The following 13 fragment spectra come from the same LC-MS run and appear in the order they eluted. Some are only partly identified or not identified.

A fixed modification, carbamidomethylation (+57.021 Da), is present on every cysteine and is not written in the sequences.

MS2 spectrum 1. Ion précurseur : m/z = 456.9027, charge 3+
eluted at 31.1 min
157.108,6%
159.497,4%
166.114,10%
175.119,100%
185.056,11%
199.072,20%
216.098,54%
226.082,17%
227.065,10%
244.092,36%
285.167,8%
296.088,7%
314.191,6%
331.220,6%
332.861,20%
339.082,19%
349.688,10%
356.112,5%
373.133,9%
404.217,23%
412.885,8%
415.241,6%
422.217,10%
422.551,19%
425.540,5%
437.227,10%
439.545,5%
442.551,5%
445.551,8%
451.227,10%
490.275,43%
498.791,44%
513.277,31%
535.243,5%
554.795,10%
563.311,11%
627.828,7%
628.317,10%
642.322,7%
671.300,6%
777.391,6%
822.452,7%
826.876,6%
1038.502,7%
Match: NEEPVRSPERR
Probability correct: 99%
Mass error: -3.1 ppm
Bonds covered: 5 of 10
Observed mass: 1367.686 Da
Fragment assignments:
157.108,6% (y1-H2O)
159.497,4% (none)
166.114,10% (y2 2+)
175.119,100% (y1)
185.056,11% (none)
199.072,20% (none)
216.098,54% (a2)
226.082,17% (b2-H2O)
227.065,10% (b2-NH3)
244.092,36% (b2)
285.167,8% (none)
296.088,7% (none)
314.191,6% (y2-NH3)
331.220,6% (y2)
332.861,20% (y8 3+)
339.082,19% (none)
349.688,10% (none)
356.112,5% (b3-NH3)
373.133,9% (b3)
404.217,23% (none)
412.885,8% (none)
415.241,6% (none)
422.217,10% (none)
422.551,19% (none)
425.540,5% (none)
437.227,10% (none)
439.545,5% (none)
442.551,5% (none)
445.551,8% (none)
451.227,10% (parent-NH3 3+)
490.275,43% (y8-NH3 2+)
498.791,44% (y8 2+)
513.277,31% (none)
535.243,5% (none)
554.795,10% (y9-NH3 2+)
563.311,11% (y9 2+)
627.828,7% (y10 2+)
628.317,10% (none)
642.322,7% (none)
671.300,6% (none)
777.391,6% (none)
822.452,7% (none)
826.876,6% (none)
1038.502,7% (b9)

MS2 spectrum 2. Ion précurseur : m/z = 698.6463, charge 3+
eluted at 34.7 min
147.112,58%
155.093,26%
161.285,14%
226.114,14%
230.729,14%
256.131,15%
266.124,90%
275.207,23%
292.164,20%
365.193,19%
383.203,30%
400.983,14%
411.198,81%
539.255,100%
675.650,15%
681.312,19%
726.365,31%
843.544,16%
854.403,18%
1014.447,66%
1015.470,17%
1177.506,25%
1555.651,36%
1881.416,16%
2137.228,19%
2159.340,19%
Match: SSVHQPGSHYCQGCAYKK
Probability correct: 90%
Mass error: -1.7 ppm
Bonds covered: 7 of 17
Observed mass: 2092.917 Da
Fragment assignments:
147.112,58% (y1)
155.093,26% (none)
161.285,14% (none)
226.114,14% (none)
230.729,14% (none)
256.131,15% (b3-H2O)
266.124,90% (internal-HQ)
275.207,23% (y2)
292.164,20% (internal-YK)
365.193,19% (internal-VHQ)
383.203,30% (a4)
400.983,14% (none)
411.198,81% (b4)
539.255,100% (b5)
675.650,15% (none)
681.312,19% (none)
726.365,31% (y6)
843.544,16% (none)
854.403,18% (none)
1014.447,66% (y8)
1015.470,17% (none)
1177.506,25% (y9)
1555.651,36% (none)
1881.416,16% (none)
2137.228,19% (none)
2159.340,19% (none)

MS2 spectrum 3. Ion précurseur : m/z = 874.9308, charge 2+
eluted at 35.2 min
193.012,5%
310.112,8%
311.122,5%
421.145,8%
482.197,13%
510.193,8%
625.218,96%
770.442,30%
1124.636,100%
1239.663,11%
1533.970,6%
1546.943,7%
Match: GEEGHDPKEPEQLRK
Probability correct: 60%
Observed mass: 1747.847 Da
Fragment assignments:
193.012,5% (none)
310.112,8% (internal-GHD)
311.122,5% (none)
421.145,8% (none)
482.197,13% (a5)
510.193,8% (b5)
625.218,96% (b6)
770.442,30% (y6)
1124.636,100% (y9)
1239.663,11% (y10)
1533.970,6% (none)
1546.943,7% (none)

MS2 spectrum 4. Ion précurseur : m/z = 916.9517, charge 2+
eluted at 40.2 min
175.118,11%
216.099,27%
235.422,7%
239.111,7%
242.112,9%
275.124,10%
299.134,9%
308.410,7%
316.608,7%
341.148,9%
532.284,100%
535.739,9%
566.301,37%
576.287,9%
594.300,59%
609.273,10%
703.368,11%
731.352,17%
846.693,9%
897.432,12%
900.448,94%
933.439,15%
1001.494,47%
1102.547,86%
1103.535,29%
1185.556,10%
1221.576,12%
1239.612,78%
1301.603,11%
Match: SQLGAHHTTPVGDGAAGTR
Probability correct: 90%
Mass error: -2.0 ppm
Bonds covered: 7 of 18
Observed mass: 1831.889 Da
Fragment assignments:
175.118,11% (y1)
216.099,27% (b2)
235.422,7% (none)
239.111,7% (internal-HT)
242.112,9% (none)
275.124,10% (internal-HH)
299.134,9% (none)
308.410,7% (none)
316.608,7% (none)
341.148,9% (none)
532.284,100% (y6)
535.739,9% (none)
566.301,37% (a6)
576.287,9% (b6-H2O)
594.300,59% (b6)
609.273,10% (none)
703.368,11% (none)
731.352,17% (b7)
846.693,9% (none)
897.432,12% (none)
900.448,94% (y10)
933.439,15% (b9)
1001.494,47% (y11)
1102.547,86% (y12)
1103.535,29% (none)
1185.556,10% (none)
1221.576,12% (y13-H2O)
1239.612,78% (y13)
1301.603,11% (b13)

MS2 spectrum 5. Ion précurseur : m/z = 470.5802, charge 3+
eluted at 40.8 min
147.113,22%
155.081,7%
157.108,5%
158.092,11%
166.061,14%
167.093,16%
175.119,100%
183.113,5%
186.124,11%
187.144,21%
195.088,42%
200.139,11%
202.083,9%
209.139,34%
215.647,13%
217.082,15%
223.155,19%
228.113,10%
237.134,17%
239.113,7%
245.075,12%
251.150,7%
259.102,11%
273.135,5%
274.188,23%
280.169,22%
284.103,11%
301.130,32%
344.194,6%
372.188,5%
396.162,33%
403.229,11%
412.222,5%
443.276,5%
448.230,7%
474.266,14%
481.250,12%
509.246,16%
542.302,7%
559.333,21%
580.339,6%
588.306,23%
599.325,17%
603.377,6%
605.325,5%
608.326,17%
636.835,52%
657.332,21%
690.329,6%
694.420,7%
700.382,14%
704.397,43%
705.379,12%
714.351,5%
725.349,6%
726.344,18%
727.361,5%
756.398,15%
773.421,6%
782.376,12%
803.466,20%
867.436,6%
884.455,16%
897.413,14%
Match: HGSNIQVDEVRR
Probability correct: 99%
Mass error: +1.2 ppm
Bonds covered: 8 of 11
Observed mass: 1408.719 Da
Fragment assignments:
147.113,22% (none)
155.081,7% (none)
157.108,5% (y1-H2O)
158.092,11% (y1-NH3)
166.061,14% (none)
167.093,16% (a2)
175.119,100% (y1)
183.113,5% (none)
186.124,11% (none)
187.144,21% (none)
195.088,42% (b2)
200.139,11% (none)
202.083,9% (internal-SN)
209.139,34% (none)
215.647,13% (y3 2+)
217.082,15% (internal-DE-CO)
223.155,19% (none)
228.113,10% (none)
237.134,17% (none)
239.113,7% (none)
245.075,12% (internal-DE)
251.150,7% (none)
259.102,11% (internal-GSN)
273.135,5% (none)
274.188,23% (none)
280.169,22% (y4 2+)
284.103,11% (none)
301.130,32% (none)
344.194,6% (none)
372.188,5% (internal-GSNI)
396.162,33% (b4)
403.229,11% (none)
412.222,5% (none)
443.276,5% (none)
448.230,7% (none)
474.266,14% (none)
481.250,12% (a5)
509.246,16% (b5)
542.302,7% (y4-NH3)
559.333,21% (y4)
580.339,6% (none)
588.306,23% (none)
599.325,17% (y10-H2O 2+)
603.377,6% (none)
605.325,5% (none)
608.326,17% (y10 2+)
636.835,52% (y11 2+)
657.332,21% (y5-NH3)
690.329,6% (none)
694.420,7% (none)
700.382,14% (none)
704.397,43% (none)
705.379,12% (none)
714.351,5% (none)
725.349,6% (none)
726.344,18% (none)
727.361,5% (none)
756.398,15% (y6-NH3)
773.421,6% (y6)
782.376,12% (none)
803.466,20% (none)
867.436,6% (none)
884.455,16% (y7-NH3)
897.413,14% (none)

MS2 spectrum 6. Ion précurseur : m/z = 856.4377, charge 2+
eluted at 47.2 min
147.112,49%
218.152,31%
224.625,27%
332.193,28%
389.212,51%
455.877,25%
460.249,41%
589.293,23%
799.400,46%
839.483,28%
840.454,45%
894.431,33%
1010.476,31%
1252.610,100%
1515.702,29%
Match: RAAVGQESPGGLEAGNAK
Probability correct: 90%
Mass error: -2.4 ppm
Bonds covered: 7 of 17
Observed mass: 1710.861 Da
Fragment assignments:
147.112,49% (y1)
218.152,31% (y2)
224.625,27% (none)
332.193,28% (y3)
389.212,51% (y4)
455.877,25% (none)
460.249,41% (y5)
589.293,23% (y6)
799.400,46% (b8)
839.483,28% (none)
840.454,45% (none)
894.431,33% (none)
1010.476,31% (none)
1252.610,100% (b13)
1515.702,29% (none)

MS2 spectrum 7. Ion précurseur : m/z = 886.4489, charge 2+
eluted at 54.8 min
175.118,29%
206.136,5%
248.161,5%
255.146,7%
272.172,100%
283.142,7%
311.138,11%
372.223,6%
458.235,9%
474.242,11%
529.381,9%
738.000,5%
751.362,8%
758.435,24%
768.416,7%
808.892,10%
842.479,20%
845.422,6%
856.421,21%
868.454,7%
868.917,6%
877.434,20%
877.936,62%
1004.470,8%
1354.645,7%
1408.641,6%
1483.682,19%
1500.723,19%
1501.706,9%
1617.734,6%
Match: YFYTSVSRPGRGEPR
Probability correct: 90%
Mass error: +1.7 ppm
Bonds covered: 5 of 14
Observed mass: 1770.883 Da
Fragment assignments:
175.118,29% (y1)
206.136,5% (none)
248.161,5% (none)
255.146,7% (y2-NH3)
272.172,100% (y2)
283.142,7% (a2)
311.138,11% (b2)
372.223,6% (none)
458.235,9% (y4)
474.242,11% (none)
529.381,9% (none)
738.000,5% (none)
751.362,8% (none)
758.435,24% (none)
768.416,7% (y7)
808.892,10% (none)
842.479,20% (none)
845.422,6% (none)
856.421,21% (none)
868.454,7% (none)
868.917,6% (none)
877.434,20% (parent-H2O 2+)
877.936,62% (parent-NH3 2+)
1004.470,8% (b8)
1354.645,7% (b12-NH3)
1408.641,6% (none)
1483.682,19% (b13-NH3)
1500.723,19% (b13)
1501.706,9% (none)
1617.734,6% (none)

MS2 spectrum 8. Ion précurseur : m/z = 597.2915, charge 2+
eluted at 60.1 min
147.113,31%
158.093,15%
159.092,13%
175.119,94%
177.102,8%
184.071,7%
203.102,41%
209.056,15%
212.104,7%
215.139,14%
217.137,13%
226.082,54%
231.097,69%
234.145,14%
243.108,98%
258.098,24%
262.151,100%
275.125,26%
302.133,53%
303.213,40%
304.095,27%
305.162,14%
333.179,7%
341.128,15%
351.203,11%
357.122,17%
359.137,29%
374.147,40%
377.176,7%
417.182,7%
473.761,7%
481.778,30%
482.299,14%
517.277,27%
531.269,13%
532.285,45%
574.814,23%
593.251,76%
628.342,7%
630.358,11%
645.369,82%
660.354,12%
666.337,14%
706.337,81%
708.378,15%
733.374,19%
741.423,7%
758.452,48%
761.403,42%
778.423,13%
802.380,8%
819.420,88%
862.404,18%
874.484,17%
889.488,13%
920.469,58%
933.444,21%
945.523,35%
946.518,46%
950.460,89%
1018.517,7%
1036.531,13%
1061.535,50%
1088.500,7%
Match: NQMLISEDSR with an M+1 precursor
Probability correct: 90%
Bonds covered: 7 of 9
Observed mass: 1192.568 Da (M+1 peak)
Fragment assignments:
147.113,31% (none)
158.093,15% (y1-NH3)
159.092,13% (none)
175.119,94% (y1)
177.102,8% (none)
184.071,7% (none)
203.102,41% (none)
209.056,15% (none)
212.104,7% (none)
215.139,14% (none)
217.137,13% (none)
226.082,54% (b2-NH3)
231.097,69% (none)
234.145,14% (none)
243.108,98% (b2)
258.098,24% (none)
262.151,100% (y2)
275.125,26% (none)
302.133,53% (none)
303.213,40% (none)
304.095,27% (none)
305.162,14% (none)
333.179,7% (none)
341.128,15% (none)
351.203,11% (none)
357.122,17% (b3-NH3)
359.137,29% (none)
374.147,40% (b3)
377.176,7% (y3)
417.182,7% (none)
473.761,7% (none)
481.778,30% (none)
482.299,14% (none)
517.277,27% (none)
531.269,13% (none)
532.285,45% (none)
574.814,23% (none)
593.251,76% (y5)
628.342,7% (none)
630.358,11% (none)
645.369,82% (none)
660.354,12% (none)
666.337,14% (none)
706.337,81% (y6)
708.378,15% (none)
733.374,19% (none)
741.423,7% (none)
758.452,48% (none)
761.403,42% (none)
778.423,13% (none)
802.380,8% (none)
819.420,88% (y7)
862.404,18% (none)
874.484,17% (none)
889.488,13% (none)
920.469,58% (none)
933.444,21% (none)
945.523,35% (none)
946.518,46% (none)
950.460,89% (y8)
1018.517,7% (none)
1036.531,13% (none)
1061.535,50% (none)
1088.500,7% (none)

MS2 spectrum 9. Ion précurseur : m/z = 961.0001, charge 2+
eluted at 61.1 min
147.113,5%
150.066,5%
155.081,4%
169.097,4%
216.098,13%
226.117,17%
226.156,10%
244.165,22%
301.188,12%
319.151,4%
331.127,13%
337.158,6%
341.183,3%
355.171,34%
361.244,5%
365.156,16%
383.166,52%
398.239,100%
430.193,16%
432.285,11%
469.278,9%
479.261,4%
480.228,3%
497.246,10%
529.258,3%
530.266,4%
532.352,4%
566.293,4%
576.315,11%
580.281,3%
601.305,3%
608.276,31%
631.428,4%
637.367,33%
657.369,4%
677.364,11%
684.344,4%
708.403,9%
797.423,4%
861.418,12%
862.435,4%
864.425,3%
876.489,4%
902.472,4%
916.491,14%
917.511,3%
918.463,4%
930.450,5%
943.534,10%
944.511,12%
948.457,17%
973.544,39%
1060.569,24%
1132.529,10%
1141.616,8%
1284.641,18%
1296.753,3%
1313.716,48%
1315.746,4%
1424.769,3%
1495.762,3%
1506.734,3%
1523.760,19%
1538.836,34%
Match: GSTHPQPGVSPPAAPAAPGPK
Probability correct: 99%
Mass error: +0.1 ppm
Bonds covered: 13 of 20
Observed mass: 1919.986 Da
Fragment assignments:
147.113,5% (y1)
150.066,5% (none)
155.081,4% (internal-PG)
169.097,4% (internal-PA)
216.098,13% (none)
226.117,17% (internal-PQ)
226.156,10% (y2-H2O)
244.165,22% (y2)
301.188,12% (y3)
319.151,4% (none)
331.127,13% (none)
337.158,6% (none)
341.183,3% (internal-PGVS)
355.171,34% (a4)
361.244,5% (none)
365.156,16% (b4-H2O)
383.166,52% (b4)
398.239,100% (y4)
430.193,16% (none)
432.285,11% (none)
469.278,9% (y5)
479.261,4% (internal-PQPGV)
480.228,3% (b5)
497.246,10% (none)
529.258,3% (none)
530.266,4% (none)
532.352,4% (none)
566.293,4% (internal-PQPGVS)
576.315,11% (none)
580.281,3% (a6)
601.305,3% (none)
608.276,31% (b6)
631.428,4% (none)
637.367,33% (y7)
657.369,4% (y15 2+)
677.364,11% (none)
684.344,4% (none)
708.403,9% (y8)
797.423,4% (none)
861.418,12% (b9)
862.435,4% (none)
864.425,3% (none)
876.489,4% (y10)
902.472,4% (none)
916.491,14% (none)
917.511,3% (none)
918.463,4% (none)
930.450,5% (b10-H2O)
943.534,10% (none)
944.511,12% (none)
948.457,17% (b10)
973.544,39% (y11)
1060.569,24% (y12)
1132.529,10% (none)
1141.616,8% (y13-H2O)
1284.641,18% (b14)
1296.753,3% (none)
1313.716,48% (y15)
1315.746,4% (none)
1424.769,3% (y16-NH3)
1495.762,3% (a17)
1506.734,3% (b17-NH3)
1523.760,19% (b17)
1538.836,34% (y17)

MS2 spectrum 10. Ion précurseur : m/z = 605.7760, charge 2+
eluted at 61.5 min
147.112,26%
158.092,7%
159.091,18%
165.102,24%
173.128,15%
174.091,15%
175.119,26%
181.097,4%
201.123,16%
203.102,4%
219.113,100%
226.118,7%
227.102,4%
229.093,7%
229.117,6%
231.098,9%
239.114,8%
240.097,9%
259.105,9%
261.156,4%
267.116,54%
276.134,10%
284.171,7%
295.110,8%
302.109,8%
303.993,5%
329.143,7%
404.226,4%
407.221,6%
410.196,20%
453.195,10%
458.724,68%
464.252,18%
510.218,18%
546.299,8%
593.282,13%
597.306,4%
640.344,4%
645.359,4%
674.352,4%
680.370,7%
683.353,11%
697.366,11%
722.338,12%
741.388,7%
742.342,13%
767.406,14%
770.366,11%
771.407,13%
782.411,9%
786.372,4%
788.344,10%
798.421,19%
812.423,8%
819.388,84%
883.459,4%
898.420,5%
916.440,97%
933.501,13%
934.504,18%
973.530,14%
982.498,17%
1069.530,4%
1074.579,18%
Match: YMPPEEGPYK
Probability correct: 99%
Mass error: -0.1 ppm
Bonds covered: 7 of 9
Observed mass: 1209.537 Da
Fragment assignments:
147.112,26% (y1)
158.092,7% (none)
159.091,18% (none)
165.102,24% (none)
173.128,15% (none)
174.091,15% (none)
175.119,26% (none)
181.097,4% (none)
201.123,16% (none)
203.102,4% (none)
219.113,100% (none)
226.118,7% (none)
227.102,4% (internal-PE)
229.093,7% (none)
229.117,6% (none)
231.098,9% (none)
239.114,8% (none)
240.097,9% (none)
259.105,9% (none)
261.156,4% (none)
267.116,54% (a2)
276.134,10% (none)
284.171,7% (none)
295.110,8% (b2)
302.109,8% (none)
303.993,5% (none)
329.143,7% (none)
404.226,4% (none)
407.221,6% (y3)
410.196,20% (y7 2+)
453.195,10% (internal-PPEE)
458.724,68% (y8 2+)
464.252,18% (y4)
510.218,18% (internal-PPEEG)
546.299,8% (none)
593.282,13% (y5)
597.306,4% (none)
640.344,4% (none)
645.359,4% (none)
674.352,4% (none)
680.370,7% (none)
683.353,11% (none)
697.366,11% (none)
722.338,12% (y6)
741.388,7% (none)
742.342,13% (none)
767.406,14% (none)
770.366,11% (none)
771.407,13% (none)
782.411,9% (none)
786.372,4% (none)
788.344,10% (none)
798.421,19% (none)
812.423,8% (none)
819.388,84% (y7)
883.459,4% (none)
898.420,5% (y8-H2O)
916.440,97% (y8)
933.501,13% (none)
934.504,18% (none)
973.530,14% (none)
982.498,17% (none)
1069.530,4% (none)
1074.579,18% (none)

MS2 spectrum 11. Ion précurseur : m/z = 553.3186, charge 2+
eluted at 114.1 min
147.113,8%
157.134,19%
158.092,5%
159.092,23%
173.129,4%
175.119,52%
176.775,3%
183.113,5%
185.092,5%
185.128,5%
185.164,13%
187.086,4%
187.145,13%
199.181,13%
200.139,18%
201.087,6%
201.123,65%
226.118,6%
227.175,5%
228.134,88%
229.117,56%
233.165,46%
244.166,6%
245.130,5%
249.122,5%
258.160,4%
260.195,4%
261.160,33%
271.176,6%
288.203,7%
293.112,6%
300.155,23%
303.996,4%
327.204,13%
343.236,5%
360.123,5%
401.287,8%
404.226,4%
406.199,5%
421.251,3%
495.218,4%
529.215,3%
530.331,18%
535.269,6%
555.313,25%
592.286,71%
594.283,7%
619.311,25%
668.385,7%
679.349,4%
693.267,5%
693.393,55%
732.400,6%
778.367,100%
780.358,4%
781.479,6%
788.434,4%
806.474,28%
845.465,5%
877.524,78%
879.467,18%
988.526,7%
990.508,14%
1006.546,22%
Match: VEALYELLR
Probability correct: 99%
Mass error: +4.3 ppm
Bonds covered: 8 of 8
Observed mass: 1104.623 Da
Fragment assignments:
147.113,8% (none)
157.134,19% (none)
158.092,5% (y1-NH3)
159.092,23% (none)
173.129,4% (none)
175.119,52% (y1)
176.775,3% (none)
183.113,5% (none)
185.092,5% (none)
185.128,5% (none)
185.164,13% (none)
187.086,4% (none)
187.145,13% (none)
199.181,13% (none)
200.139,18% (none)
201.087,6% (none)
201.123,65% (a2)
226.118,6% (none)
227.175,5% (none)
228.134,88% (none)
229.117,56% (b2)
233.165,46% (none)
244.166,6% (none)
245.130,5% (none)
249.122,5% (none)
258.160,4% (none)
260.195,4% (none)
261.160,33% (none)
271.176,6% (y2-NH3)
288.203,7% (y2)
293.112,6% (none)
300.155,23% (b3)
303.996,4% (none)
327.204,13% (none)
343.236,5% (none)
360.123,5% (none)
401.287,8% (y3)
404.226,4% (none)
406.199,5% (internal-LYE)
421.251,3% (none)
495.218,4% (none)
529.215,3% (none)
530.331,18% (y4)
535.269,6% (none)
555.313,25% (none)
592.286,71% (none)
594.283,7% (none)
619.311,25% (none)
668.385,7% (none)
679.349,4% (none)
693.267,5% (none)
693.393,55% (y5)
732.400,6% (none)
778.367,100% (none)
780.358,4% (none)
781.479,6% (none)
788.434,4% (none)
806.474,28% (y6)
845.465,5% (none)
877.524,78% (y7)
879.467,18% (none)
988.526,7% (none)
990.508,14% (none)
1006.546,22% (y8)

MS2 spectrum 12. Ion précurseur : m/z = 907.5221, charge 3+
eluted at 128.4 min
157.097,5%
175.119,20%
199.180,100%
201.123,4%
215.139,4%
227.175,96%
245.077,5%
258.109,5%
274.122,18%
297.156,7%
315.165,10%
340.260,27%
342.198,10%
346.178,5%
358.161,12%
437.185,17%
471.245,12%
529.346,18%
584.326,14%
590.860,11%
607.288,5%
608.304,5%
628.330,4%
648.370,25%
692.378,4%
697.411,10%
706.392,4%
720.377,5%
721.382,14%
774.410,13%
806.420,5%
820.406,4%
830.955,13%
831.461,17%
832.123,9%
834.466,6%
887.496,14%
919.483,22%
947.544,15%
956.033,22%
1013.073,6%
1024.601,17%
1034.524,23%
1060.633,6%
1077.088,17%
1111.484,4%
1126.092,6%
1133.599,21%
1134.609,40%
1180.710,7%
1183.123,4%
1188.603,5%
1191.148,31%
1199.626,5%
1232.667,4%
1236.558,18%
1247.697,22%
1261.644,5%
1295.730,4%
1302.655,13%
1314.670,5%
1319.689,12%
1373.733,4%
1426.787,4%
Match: LIILDEIHLLHDDRGPVLEALVAR
Probability correct: 99%
Mass error: +2.2 ppm
Bonds covered: 14 of 23
Observed mass: 2719.544 Da
Fragment assignments:
157.097,5% (none)
175.119,20% (y1)
199.180,100% (a2)
201.123,4% (none)
215.139,4% (none)
227.175,96% (b2)
245.077,5% (internal-DE)
258.109,5% (none)
274.122,18% (none)
297.156,7% (none)
315.165,10% (none)
340.260,27% (b3)
342.198,10% (none)
346.178,5% (none)
358.161,12% (internal-LDE)
437.185,17% (none)
471.245,12% (internal-ILDE)
529.346,18% (y5)
584.326,14% (none)
590.860,11% (y11 2+)
607.288,5% (none)
608.304,5% (none)
628.330,4% (none)
648.370,25% (y12 2+)
692.378,4% (none)
697.411,10% (b6)
706.392,4% (none)
720.377,5% (none)
721.382,14% (none)
774.410,13% (y14 2+)
806.420,5% (none)
820.406,4% (none)
830.955,13% (y15 2+)
831.461,17% (y15 2+ iso1)
832.123,9% (y22 3+)
834.466,6% (none)
887.496,14% (y16 2+)
919.483,22% (none)
947.544,15% (b8)
956.033,22% (y17 2+)
1013.073,6% (none)
1024.601,17% (y10)
1034.524,23% (none)
1060.633,6% (b9)
1077.088,17% (y19 2+)
1111.484,4% (none)
1126.092,6% (y20-NH3 2+)
1133.599,21% (none)
1134.609,40% (y20 2+)
1180.710,7% (y11)
1183.123,4% (none)
1188.603,5% (none)
1191.148,31% (y21 2+)
1199.626,5% (none)
1232.667,4% (none)
1236.558,18% (none)
1247.697,22% (y22 2+)
1261.644,5% (none)
1295.730,4% (y12)
1302.655,13% (none)
1314.670,5% (none)
1319.689,12% (none)
1373.733,4% (none)
1426.787,4% (none)

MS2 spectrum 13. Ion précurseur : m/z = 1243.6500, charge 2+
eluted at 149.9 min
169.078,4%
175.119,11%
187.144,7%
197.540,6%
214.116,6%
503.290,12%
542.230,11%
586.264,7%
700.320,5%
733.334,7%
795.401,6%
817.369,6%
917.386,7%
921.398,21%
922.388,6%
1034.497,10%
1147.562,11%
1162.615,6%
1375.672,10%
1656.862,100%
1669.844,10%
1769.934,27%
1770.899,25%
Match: TLSNMGILPALEVILGMDDTQVR
Probability correct: 90%
Mass error: -2.6 ppm
Bonds covered: 9 of 22
Observed mass: 2485.285 Da
Fragment assignments:
169.078,4% (none)
175.119,11% (y1)
187.144,7% (a2)
197.540,6% (none)
214.116,6% (none)
503.290,12% (y4)
542.230,11% (none)
586.264,7% (b6-H2O)
700.320,5% (b7-NH3)
733.334,7% (y6)
795.401,6% (none)
817.369,6% (none)
917.386,7% (none)
921.398,21% (y8)
922.388,6% (none)
1034.497,10% (y9)
1147.562,11% (y10)
1162.615,6% (none)
1375.672,10% (y12)
1656.862,100% (y15)
1669.844,10% (none)
1769.934,27% (y16)
1770.899,25% (none)

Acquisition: The analysed material came from Homo sapiens. Experimental condition: material: primary meningeal cells; extract: tryptic digest, total proteome. Proteolysis: trypsin. Data were collected on Q Exactive HF.